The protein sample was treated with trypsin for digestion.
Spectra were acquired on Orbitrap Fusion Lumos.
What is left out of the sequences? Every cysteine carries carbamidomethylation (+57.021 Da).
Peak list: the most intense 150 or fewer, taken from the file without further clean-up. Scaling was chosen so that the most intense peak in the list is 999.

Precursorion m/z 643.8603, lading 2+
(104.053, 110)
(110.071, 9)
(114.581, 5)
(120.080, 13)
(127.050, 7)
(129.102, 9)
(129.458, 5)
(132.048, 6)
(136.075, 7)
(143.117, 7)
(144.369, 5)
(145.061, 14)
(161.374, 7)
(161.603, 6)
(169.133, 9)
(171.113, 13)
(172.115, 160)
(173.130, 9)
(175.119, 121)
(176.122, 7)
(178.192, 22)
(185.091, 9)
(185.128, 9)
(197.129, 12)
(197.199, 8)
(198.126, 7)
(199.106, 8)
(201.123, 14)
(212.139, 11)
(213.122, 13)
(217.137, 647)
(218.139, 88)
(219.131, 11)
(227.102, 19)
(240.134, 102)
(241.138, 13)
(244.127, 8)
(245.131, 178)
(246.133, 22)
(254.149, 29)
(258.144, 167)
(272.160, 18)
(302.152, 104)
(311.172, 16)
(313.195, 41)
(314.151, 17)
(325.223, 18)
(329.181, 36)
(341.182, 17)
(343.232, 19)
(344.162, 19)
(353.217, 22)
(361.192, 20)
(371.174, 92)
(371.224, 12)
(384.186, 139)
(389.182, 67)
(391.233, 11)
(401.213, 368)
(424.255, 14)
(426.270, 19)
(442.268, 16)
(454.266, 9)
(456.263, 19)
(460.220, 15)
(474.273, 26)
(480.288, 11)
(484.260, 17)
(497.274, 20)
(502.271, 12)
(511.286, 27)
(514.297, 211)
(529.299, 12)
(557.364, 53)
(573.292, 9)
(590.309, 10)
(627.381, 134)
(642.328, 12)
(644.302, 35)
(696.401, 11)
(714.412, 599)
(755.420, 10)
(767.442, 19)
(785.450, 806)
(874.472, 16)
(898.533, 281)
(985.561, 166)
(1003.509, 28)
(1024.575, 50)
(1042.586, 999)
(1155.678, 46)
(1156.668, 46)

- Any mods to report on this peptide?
  No, there is none to report.

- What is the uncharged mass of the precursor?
  1285.706 Da, found by subtracting 1.00728 from the m/z and multiplying the difference by 2.

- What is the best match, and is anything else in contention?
  MLGSLASIIPER, 99%

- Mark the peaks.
  104.053 immonium M, 127.050 internal-GS-H2O, 143.117 internal-LG-CO, 145.061 internal-GS, 171.113 internal-LG, 173.130 internal-SL-CO, 175.119 y1, 176.122 y1 iso1, 185.128 internal-LA, 199.106 internal-PE-CO, 201.123 internal-SL, 217.137 a2, 218.139 a2 iso1, 227.102 internal-PE, 240.134 internal-LGS-H2O, 241.138 internal-LGS-H2O iso1, 245.131 b2, 246.133 b2 iso1, 254.149 internal-SLA-H2O, 258.144 internal-LGS, 272.160 internal-SLA, 302.152 b3, 329.181 internal-GSLA, 361.192 a4, 371.174 b4-H2O, 384.186 y3-NH3, 389.182 b4, 401.213 y3, 474.273 a5, 484.260 b5-H2O, 497.274 y4-NH3, 502.271 b5, 514.297 y4, 627.381 y5, 696.401 y6-H2O, 714.412 y6, 767.442 y7-H2O, 785.450 y7, 898.533 y8, 985.561 y9, 1024.575 y10-H2O, 1042.586 y10, 1155.678 y11